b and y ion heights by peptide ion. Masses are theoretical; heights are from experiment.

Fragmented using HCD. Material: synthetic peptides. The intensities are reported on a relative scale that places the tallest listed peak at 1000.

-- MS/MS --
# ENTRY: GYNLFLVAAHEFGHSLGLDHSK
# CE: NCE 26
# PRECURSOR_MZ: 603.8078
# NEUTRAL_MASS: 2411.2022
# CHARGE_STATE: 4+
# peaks
x=147.113 y=25 "y1"
x=221.092 y=325 "b2"
x=234.145 y=33 "y2"
x=335.135 y=424 "b3"
x=371.204 y=86 "y3"
x=428.730 y=26 "y8++"
x=448.219 y=139 "b4"
x=486.231 y=20 "y4"
x=512.251 y=21 "y14+++"
x=535.930 y=112 "y15+++"
x=568.953 y=243 "y16+++"
x=599.304 y=201 "y11++"
x=599.315 y=201 "y5"
x=606.648 y=500 "y17+++"
x=655.671 y=1000 "y18+++"
x=656.336 y=701 "y6"
x=663.826 y=24 "y12++"
x=693.365 y=370 "y19+++"
x=731.380 y=660 "y20+++"
x=732.355 y=246 "y13++"
x=767.873 y=138 "y14++"
x=769.420 y=88 "y7"
x=803.392 y=450 "y15++"
x=852.926 y=439 "y16++"
x=856.452 y=114 "y8"
x=909.468 y=288 "y17++"
x=983.003 y=309 "y18++"

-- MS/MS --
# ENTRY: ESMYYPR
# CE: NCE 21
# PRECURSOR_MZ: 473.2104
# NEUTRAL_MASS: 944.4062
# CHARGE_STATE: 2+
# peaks
x=175.119 y=58 "y1"
x=217.082 y=105 "b2"
x=272.172 y=864 "y2"
x=299.653 y=63 "y4++"
x=348.122 y=36 "b3"
x=365.173 y=143 "y5++"
x=435.235 y=1000 "y3"
x=511.186 y=16 "b4"
x=598.298 y=662 "y4"
x=729.339 y=235 "y5"
x=816.371 y=68 "y6"

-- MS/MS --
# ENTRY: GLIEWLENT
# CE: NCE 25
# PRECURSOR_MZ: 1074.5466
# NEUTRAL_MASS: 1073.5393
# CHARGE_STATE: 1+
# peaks
x=234.108 y=53 "y2"
x=284.197 y=118 "b3"
x=363.151 y=59 "y3"
x=413.239 y=345 "b4"
x=476.235 y=99 "y4"
x=599.319 y=1000 "b5"
x=662.314 y=293 "y5"
x=712.403 y=864 "b6"
x=791.357 y=101 "y6"
x=841.445 y=662 "b7"
x=904.441 y=37 "y7"
x=955.488 y=183 "b8"

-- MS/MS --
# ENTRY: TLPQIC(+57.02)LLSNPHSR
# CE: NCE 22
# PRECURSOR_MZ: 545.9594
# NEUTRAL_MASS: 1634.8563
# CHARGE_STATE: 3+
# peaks
x=175.119 y=5 "y1"
x=215.139 y=234 "b2"
x=248.635 y=10 "y4++"
x=262.151 y=5 "y2"
x=305.656 y=5 "y5++"
x=312.192 y=2 "b3"
x=349.172 y=11 "y6++"
x=405.714 y=5 "y7++"
x=440.250 y=4 "b4"
x=462.257 y=3 "y8++"
x=496.263 y=36 "y4"
x=542.272 y=34 "y9++"
x=553.334 y=3 "b5"
x=598.814 y=36 "y10++"
x=610.306 y=11 "y5"
x=662.843 y=23 "y11++"
x=697.338 y=28 "y6"
x=711.370 y=1000 "y12++"
x=713.365 y=2 "b6"
x=810.422 y=7 "y7"
x=923.506 y=4 "y8"
x=1083.536 y=6 "y9"
x=1196.620 y=8 "y10"

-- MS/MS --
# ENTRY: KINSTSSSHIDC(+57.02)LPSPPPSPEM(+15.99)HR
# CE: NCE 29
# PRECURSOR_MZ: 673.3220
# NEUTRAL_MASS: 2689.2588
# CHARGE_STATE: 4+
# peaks
x=175.119 y=61 "y1"
x=242.186 y=38 "b2"
x=343.158 y=121 "y5++"
x=403.206 y=28 "b8++"
x=435.200 y=154 "y7++"
x=459.213 y=43 "y3"
x=471.736 y=75 "b9++"
x=483.727 y=531 "y8++"
x=528.278 y=81 "b10++"
x=532.253 y=1000 "y9++"
x=543.263 y=48 "b15+++"
x=585.791 y=133 "b11++"
x=624.296 y=33 "y11++"
x=658.305 y=38 "y17+++"
x=665.806 y=643 "b12++"
x=685.309 y=235 "y5"
x=687.316 y=32 "y18+++"
x=722.348 y=893 "b13++"
x=770.875 y=86 "b14++"
x=772.341 y=113 "y6"
x=814.391 y=583 "b15++"
x=869.393 y=737 "y7"
x=966.446 y=488 "y8"
x=1055.548 y=68 "b10"
x=1063.499 y=93 "y9"
x=1170.575 y=36 "b11"
x=1443.690 y=30 "b13"

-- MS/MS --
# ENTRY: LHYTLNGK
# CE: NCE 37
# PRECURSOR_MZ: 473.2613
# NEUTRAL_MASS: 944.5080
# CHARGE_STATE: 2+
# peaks
x=147.113 y=160 "y1"
x=204.134 y=368 "y2"
x=251.150 y=1000 "b2"
x=318.177 y=433 "y3"
x=414.214 y=199 "b3"
x=416.719 y=402 "y7++"
x=431.261 y=221 "y4"
x=532.309 y=262 "y5"
x=695.372 y=449 "y6"
x=832.431 y=85 "y7"

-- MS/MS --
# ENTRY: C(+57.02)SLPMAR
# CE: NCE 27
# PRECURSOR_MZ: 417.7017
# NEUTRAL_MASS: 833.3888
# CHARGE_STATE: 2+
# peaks
x=175.119 y=62 "y1"
x=237.628 y=105 "y4++"
x=246.156 y=23 "y2"
x=248.070 y=227 "b2"
x=294.170 y=24 "y5++"
x=361.154 y=87 "b3"
x=377.197 y=44 "y3"
x=474.249 y=1000 "y4"
x=587.333 y=270 "y5"
x=674.365 y=168 "y6"

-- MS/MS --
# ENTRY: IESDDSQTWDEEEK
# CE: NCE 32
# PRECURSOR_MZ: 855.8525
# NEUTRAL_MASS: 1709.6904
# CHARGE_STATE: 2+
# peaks
x=147.113 y=119 "y1"
x=243.134 y=1000 "b2"
x=276.155 y=225 "y2"
x=330.166 y=118 "b3"
x=405.198 y=133 "y3"
x=445.193 y=34 "b4"
x=534.241 y=372 "y4"
x=560.220 y=85 "b5"
x=647.252 y=34 "b6"
x=649.268 y=618 "y5"
x=775.310 y=31 "b7"
x=835.347 y=618 "y6"
x=936.395 y=864 "y7"
x=1064.453 y=169 "y8"
x=1151.485 y=381 "y9"
x=1266.512 y=287 "y10"
x=1381.539 y=202 "y11"
x=1468.571 y=892 "y12"
x=1597.614 y=139 "y13"

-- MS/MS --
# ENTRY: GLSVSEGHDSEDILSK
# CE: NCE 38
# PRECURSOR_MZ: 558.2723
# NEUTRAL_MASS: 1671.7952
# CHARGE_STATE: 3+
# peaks
x=147.113 y=594 "y1"
x=171.113 y=695 "b2"
x=234.145 y=1000 "y2"
x=258.145 y=259 "b3"
x=347.229 y=296 "y3"
x=460.313 y=146 "y4"
x=522.254 y=214 "y9++"
x=550.765 y=175 "y10++"
x=575.340 y=62 "y5"
x=615.286 y=94 "y11++"
x=658.802 y=429 "y12++"
x=704.383 y=71 "y6"
x=708.336 y=100 "y13++"
x=751.852 y=188 "y14++"
x=791.415 y=138 "y7"
x=906.441 y=169 "y8"
x=1100.522 y=89 "y10"
x=1316.596 y=69 "y12"

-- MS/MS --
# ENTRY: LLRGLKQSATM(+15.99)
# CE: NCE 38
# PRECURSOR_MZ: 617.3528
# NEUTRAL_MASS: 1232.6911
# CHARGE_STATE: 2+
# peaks
x=166.053 y=1000 "y1"
x=227.175 y=72 "b2"
x=267.101 y=930 "y2"
x=338.138 y=66 "y3"
x=341.242 y=75 "b6++"
x=383.277 y=208 "b3"
x=405.271 y=215 "b7++"
x=425.170 y=47 "y4"
x=440.298 y=110 "b4"
x=448.787 y=185 "b8++"
x=484.306 y=167 "b9++"
x=534.830 y=99 "b10++"
x=553.229 y=22 "y5"
x=553.382 y=363 "b5"
x=560.811 y=12 "y10++"
x=681.324 y=25 "y6"
x=681.477 y=553 "b6"
x=809.536 y=234 "b7"
x=896.568 y=116 "b8"
x=967.605 y=255 "b9"
x=1007.530 y=11 "y9"
x=1068.652 y=45 "b10"

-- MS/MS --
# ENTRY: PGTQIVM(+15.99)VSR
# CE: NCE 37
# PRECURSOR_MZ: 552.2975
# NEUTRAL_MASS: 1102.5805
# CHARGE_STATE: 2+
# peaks
x=155.081 y=1000 "b2"
x=175.119 y=337 "y1"
x=256.129 y=539 "b3"
x=262.151 y=258 "y2"
x=304.165 y=47 "y5++"
x=361.219 y=275 "y3"
x=384.188 y=672 "b4"
x=497.272 y=215 "b5"
x=508.255 y=353 "y4"
x=596.340 y=20 "b6"
x=607.323 y=866 "y5"
x=720.407 y=620 "y6"
x=743.376 y=16 "b7"
x=848.466 y=297 "y7"
x=949.514 y=148 "y8"
x=1006.535 y=469 "y9"

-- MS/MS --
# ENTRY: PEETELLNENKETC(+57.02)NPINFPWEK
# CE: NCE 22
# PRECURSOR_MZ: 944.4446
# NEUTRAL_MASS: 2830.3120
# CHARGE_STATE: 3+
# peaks
x=147.113 y=182 "y1"
x=227.103 y=638 "b2"
x=276.155 y=142 "y2"
x=356.145 y=414 "b3"
x=457.193 y=190 "b4"
x=462.235 y=82 "y3"
x=515.771 y=245 "y8++"
x=559.287 y=820 "y4"
x=572.793 y=156 "y9++"
x=586.235 y=385 "b5"
x=652.808 y=93 "y10++"
x=699.320 y=509 "b6"
x=706.356 y=431 "y5"
x=713.838 y=171 "b12++"
x=764.362 y=112 "b13++"
x=812.404 y=589 "b7"
x=820.399 y=376 "y6"
x=831.901 y=80 "y13++"
x=844.378 y=186 "b14++"
x=888.922 y=256 "y14++"
x=901.399 y=685 "b15++"
x=926.447 y=268 "b8"
x=953.444 y=227 "y15++"
x=1006.467 y=171 "b17++"
x=1010.465 y=894 "y16++"
x=1030.536 y=1000 "y8"
x=1055.489 y=141 "b9"
x=1063.489 y=275 "b18++"
x=1067.007 y=666 "y17++"
x=1123.549 y=450 "y18++"
x=1137.023 y=417 "b19++"
x=1144.579 y=231 "y9"
x=1188.070 y=235 "y19++"
x=1238.594 y=367 "y20++"
x=1303.116 y=581 "y21++"
x=1304.609 y=163 "y10"
x=1343.110 y=114 "b22++"
x=1367.637 y=156 "y22++"
x=1405.657 y=116 "y11"
x=1426.670 y=81 "b12"

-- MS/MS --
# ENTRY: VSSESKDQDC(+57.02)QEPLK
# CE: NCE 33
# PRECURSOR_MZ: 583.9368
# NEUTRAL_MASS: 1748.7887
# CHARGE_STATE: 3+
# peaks
x=147.113 y=170 "y1"
x=187.108 y=338 "b2"
x=260.197 y=45 "y2"
x=274.140 y=4 "b3"
x=357.250 y=559 "y3"
x=387.694 y=7 "y6++"
x=486.292 y=77 "y4"
x=614.351 y=53 "y5"
x=630.798 y=121 "y10++"
x=674.314 y=429 "y11++"
x=697.280 y=8 "b12++"
x=738.835 y=138 "y12++"
x=774.381 y=223 "y6"
x=782.351 y=756 "y13++"
x=825.867 y=1000 "y14++"
x=889.408 y=124 "y7"
x=1017.467 y=97 "y8"
x=1132.494 y=235 "y9"
x=1260.589 y=31 "y10"
x=1347.621 y=41 "y11"